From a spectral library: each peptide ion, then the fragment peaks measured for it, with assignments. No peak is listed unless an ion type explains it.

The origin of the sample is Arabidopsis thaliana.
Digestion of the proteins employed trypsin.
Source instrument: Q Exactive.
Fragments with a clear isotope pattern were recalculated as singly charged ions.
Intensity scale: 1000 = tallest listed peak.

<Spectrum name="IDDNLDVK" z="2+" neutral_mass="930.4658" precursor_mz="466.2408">
<mz>129.102 147.113 201.123 229.118 246.181 458.188 588.336 703.361 818.388</mz>
<intensity>319 87 60 74 277 120 87 311 1000</intensity>
<assignment>"y1-H2O" "y1" "a2" "b2" "y2" "b4" "y5" "y6" "y7"</assignment>
</Spectrum>
Assignment confidence: high

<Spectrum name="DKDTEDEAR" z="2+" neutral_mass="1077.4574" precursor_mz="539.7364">
<mz>226.119 244.129 246.156 482.224 490.227 530.731 720.318 835.344 1078.464</mz>
<intensity>200 51 124 83 105 69 437 1000 518</intensity>
<assignment>"b2-H2O" "b2" "y2" "y8²⁺" "y4" "parent-H2O²⁺" "y6" "y7" "parent"</assignment>
</Spectrum>
Assignment confidence: high

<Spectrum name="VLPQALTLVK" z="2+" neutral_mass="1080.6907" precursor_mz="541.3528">
<mz>130.086 147.112 185.165 198.123 213.159 226.118 246.180 297.155 410.239 460.311 511.287 573.396 624.370 644.433 755.467 772.491 852.517 869.544</mz>
<intensity>11 34 121 12 36 39 15 31 28 13 11 11 72 160 22 104 66 1000</intensity>
<assignment>"y1-NH3" "y1" "a2" "int PQ-CO" "b2" "int PQ" "y2" "int PQA" "int LPQA" "y4" "int PQALT" "y5" "int PQALTL" "y6" "y7-NH3" "y7" "y8-NH3" "y8"</assignment>
</Spectrum>
Assignment confidence: high